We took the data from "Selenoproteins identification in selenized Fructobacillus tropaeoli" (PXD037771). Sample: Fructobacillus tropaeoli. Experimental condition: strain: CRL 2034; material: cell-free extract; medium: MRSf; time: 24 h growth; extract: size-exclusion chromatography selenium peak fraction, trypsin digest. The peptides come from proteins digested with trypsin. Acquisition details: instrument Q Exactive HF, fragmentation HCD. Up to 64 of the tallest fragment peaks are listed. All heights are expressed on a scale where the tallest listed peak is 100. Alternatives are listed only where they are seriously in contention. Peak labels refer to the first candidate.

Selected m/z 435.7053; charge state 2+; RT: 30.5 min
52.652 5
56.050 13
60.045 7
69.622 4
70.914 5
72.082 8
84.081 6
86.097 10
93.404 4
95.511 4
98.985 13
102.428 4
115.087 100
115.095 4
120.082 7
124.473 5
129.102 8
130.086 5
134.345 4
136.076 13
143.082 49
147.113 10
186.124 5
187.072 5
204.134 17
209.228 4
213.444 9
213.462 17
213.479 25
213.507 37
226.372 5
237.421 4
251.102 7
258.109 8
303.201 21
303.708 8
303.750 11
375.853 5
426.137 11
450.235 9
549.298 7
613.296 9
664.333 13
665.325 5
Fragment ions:
imm. V	72.082
imm. K-NH3	84.081
a2	115.087
y1-H2O	129.102
y1-NH3	130.086
imm. Y	136.076
b2	143.082
y1	147.113
y2-H2O	186.124
internal AD	187.072
y2	204.134
b3	258.109
y3	303.201
y4	450.235
y5-CH4SO	549.298
y5	613.296
y6-CH4SO	664.333
Proposed peptides:
1. AADYM[Oxidation]VGK (0.99)
Molecular formula: C37H59N9O13S | Monoisotopic mass: 869.3953 Da | Precursor mass error: +0.9 ppm | Bonds covered: 6 of 7 | Protein match: S-adenosyl-L-homocysteine hydrolase NAD binding domain-containing protein (FTRO_0060500, A0A3F3H1Z2) | Location: 126-133 | Taxon: Fructobacillus tropaeoli | Precursor neutral mass: 869.396 Da | Residues whose order the peaks leave open: none